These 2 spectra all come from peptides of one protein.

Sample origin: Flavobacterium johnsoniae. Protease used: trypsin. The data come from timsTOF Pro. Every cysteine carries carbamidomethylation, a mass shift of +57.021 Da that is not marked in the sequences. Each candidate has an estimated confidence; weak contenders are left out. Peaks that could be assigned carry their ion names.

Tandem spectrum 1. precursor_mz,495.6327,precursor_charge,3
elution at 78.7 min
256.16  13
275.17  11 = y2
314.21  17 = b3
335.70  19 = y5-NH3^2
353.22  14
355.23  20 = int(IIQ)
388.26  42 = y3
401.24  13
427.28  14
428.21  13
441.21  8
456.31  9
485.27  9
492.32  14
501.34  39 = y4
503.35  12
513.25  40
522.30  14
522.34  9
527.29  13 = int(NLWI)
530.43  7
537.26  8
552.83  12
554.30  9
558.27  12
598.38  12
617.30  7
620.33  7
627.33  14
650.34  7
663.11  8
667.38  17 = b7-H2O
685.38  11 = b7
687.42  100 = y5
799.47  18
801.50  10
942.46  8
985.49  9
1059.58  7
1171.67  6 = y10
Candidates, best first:
1) ISLIGSNLWIIQK (prob. 99%)

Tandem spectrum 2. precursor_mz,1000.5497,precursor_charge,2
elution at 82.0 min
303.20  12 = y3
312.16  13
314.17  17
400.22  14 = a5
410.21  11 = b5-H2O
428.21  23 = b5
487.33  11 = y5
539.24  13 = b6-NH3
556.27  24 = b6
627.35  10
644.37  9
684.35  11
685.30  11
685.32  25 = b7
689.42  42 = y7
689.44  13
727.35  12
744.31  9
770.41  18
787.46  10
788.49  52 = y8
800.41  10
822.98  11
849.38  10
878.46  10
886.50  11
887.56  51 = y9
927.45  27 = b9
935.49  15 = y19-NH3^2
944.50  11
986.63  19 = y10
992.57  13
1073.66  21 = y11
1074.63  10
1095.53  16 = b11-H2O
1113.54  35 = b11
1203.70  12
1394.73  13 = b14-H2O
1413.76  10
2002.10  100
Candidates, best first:
1) LAGDAQELESVVVTTALGVK (prob. 99%)

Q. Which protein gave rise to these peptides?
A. SusC-like TonB-dependent receptor (Fjoh_0403, A5FMY7).

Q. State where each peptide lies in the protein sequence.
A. LAGDAQELESVVVTTALGVK (94-113), ISLIGSNLWIIQK (1032-1044).

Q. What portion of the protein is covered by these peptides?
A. Covered residues: 33/1083 (3%).